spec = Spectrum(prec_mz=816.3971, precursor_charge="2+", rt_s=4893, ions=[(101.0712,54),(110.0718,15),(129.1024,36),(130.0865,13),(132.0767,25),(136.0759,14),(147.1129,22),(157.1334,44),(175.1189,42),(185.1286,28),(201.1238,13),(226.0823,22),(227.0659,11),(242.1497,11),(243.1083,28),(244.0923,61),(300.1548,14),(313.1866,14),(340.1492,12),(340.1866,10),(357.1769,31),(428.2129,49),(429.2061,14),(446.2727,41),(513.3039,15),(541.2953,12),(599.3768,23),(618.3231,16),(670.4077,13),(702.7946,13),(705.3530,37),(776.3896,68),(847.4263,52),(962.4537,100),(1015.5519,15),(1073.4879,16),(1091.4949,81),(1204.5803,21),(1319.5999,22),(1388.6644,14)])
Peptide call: ALQDLEN[+0.9840]AASGDATVR
Estimated confidence: 99%
Other contenders: none close
PTMs: deamidation on N7 | Molecular formula: C66H110N20O28 | Precursor error: -0.1 ppm | From protein: Regulation of nuclear pre-mRNA domain-containing protein 1B (RPRD1B, Q9NQG5) | Neutral mass: 1630.780 Da | Residues the ladder does not order: A1-L2, G11-D12, A13-V15
Peak annotations:
175.1189,y1
446.2727,y4
618.3231,y6
705.3530,y7
776.3896,y8
847.4263,y9
962.4537,y10
1091.4949,y11
1204.5803,y12
1319.5999,y13
185.1286,b2
313.1866,b3
428.2129,b4
541.2953,b5
1073.4879,y11-18
157.1334,a2
513.3039,a5
201.1238,internal-TV
242.1497,internal-LQ
244.0923,internal-QD
357.1769,internal-LQD
101.0712,immonium Q

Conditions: The sample under study is from Homo sapiens. Sample conditions: strain: primary erythroid progenitor (CFU-E) cells; material: whole cell lysate; clinical group: healthy donor; treatment: unstimulated, growth factor deprived; method: label-free LC-MS/MS, Q Exactive. Enzyme: trypsin. How were the ions fragmented? By HCD.